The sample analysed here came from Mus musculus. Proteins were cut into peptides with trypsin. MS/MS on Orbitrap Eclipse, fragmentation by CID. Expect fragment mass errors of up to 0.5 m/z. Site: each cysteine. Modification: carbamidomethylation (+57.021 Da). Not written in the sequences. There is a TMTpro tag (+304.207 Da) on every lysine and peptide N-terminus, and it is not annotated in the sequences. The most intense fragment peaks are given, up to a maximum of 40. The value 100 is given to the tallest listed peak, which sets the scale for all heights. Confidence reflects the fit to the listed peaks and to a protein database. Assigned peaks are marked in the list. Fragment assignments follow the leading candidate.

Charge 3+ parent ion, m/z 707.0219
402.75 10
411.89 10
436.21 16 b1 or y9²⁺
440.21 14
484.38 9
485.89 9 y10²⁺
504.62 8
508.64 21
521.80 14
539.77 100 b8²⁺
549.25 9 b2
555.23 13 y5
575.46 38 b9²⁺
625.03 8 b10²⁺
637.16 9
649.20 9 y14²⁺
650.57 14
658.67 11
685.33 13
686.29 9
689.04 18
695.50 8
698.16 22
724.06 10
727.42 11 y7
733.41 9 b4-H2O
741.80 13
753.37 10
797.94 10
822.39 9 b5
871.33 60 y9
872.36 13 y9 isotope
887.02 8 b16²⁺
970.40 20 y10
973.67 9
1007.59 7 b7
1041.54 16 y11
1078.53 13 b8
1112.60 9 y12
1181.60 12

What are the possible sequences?
MLTTAGQAAVGSGDAHGDR
Match probability: 0.99

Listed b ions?
b2, b5, b7, b8, b9, b10 and b16.